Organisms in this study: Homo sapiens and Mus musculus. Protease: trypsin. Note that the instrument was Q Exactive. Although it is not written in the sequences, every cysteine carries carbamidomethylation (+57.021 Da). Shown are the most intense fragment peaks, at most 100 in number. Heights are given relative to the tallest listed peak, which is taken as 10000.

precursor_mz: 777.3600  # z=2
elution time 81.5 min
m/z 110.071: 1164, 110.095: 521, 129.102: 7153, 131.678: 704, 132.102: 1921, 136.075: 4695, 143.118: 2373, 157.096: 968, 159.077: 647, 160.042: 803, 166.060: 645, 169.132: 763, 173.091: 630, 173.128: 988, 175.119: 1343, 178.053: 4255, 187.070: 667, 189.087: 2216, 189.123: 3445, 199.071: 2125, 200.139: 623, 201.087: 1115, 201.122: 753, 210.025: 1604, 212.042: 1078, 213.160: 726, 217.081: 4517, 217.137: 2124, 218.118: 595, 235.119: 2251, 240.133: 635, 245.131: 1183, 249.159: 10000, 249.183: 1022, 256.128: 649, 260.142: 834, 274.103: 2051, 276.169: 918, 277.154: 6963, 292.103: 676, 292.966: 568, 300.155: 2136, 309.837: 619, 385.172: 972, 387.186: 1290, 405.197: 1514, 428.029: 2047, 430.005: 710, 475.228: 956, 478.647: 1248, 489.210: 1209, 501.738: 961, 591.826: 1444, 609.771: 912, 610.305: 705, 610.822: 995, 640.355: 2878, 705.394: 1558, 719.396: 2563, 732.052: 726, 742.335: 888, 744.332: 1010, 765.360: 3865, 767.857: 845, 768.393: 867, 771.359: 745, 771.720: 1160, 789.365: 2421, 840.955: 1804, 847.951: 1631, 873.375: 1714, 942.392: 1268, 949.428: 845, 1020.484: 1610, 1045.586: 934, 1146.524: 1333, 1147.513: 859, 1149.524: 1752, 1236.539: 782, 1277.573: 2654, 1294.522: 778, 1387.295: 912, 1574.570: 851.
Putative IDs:
1. IYMKNDPSAESEGL 99%
Calculated monoisotopic mass: 1552.7079 Da | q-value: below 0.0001 | Protein: Corrinoid adenosyltransferase MMAB (MMAB, Q96EY8) | Position in protein: 237-250
Assigned peaks: 132.10 = y1, 136.08 = imm Y, 189.12 = y2, 249.16 = a2, 256.13 = int PSA, 274.10 = int SEG, 277.15 = b2, 300.16 = y3-H2O, 385.17 = int PSAE, 387.19 = y4-H2O, 405.20 = y4, 475.23 = b8++, 489.21 = int MKND, 501.74 = b9-H2O++, 609.77 = b11-H2O++, 765.36 = b6, 771.36 = y8-H2O, 789.37 = y8, 949.43 = b8, 1020.48 = b9, 1146.52 = y11, 1149.52 = b10, 1236.54 = b11, 1277.57 = y12